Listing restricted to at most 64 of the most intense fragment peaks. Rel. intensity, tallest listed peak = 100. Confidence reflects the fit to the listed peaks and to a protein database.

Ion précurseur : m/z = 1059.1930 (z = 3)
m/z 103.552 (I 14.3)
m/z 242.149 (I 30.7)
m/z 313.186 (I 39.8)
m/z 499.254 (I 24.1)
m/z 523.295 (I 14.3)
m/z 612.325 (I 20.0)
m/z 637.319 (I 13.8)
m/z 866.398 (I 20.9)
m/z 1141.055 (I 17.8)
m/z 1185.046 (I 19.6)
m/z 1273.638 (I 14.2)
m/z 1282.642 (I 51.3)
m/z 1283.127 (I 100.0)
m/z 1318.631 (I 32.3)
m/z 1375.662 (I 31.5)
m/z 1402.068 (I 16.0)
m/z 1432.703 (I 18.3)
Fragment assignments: y5 = 637.319, y8 +GGD = 866.398, y23^2 = 1141.055, y26^2 +PVS = 1282.642, y28^2 +DA = 1375.662, b3 +GIA = 242.149, b4 +A = 313.186, b7 +LDA = 612.325, y26-H2O^2 = 1273.638, b6-H2O = 523.295, b31-H2O^2 = 1432.703
Proposed peptides: {"GIAALDAPVSGGDVGAEKGTLSIMVGGDEDVFK": "60%"}
Observed mass: 3174.557 Da

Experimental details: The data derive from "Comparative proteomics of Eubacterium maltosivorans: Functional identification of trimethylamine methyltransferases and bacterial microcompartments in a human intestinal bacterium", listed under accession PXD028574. organism=Eubacterium maltosivorans. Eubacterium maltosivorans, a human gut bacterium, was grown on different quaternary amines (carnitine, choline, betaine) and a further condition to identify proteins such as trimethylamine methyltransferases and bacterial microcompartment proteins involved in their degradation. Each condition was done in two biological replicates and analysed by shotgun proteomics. Experimental condition: material: cells; medium: basal medium with 2.5 g/L peptone and 2.5 g/L yeast extract; time: late exponential phase. The peptides come from proteins digested with trypsin. Acquisition details: instrument Orbitrap Exploris 480, fragmentation HCD.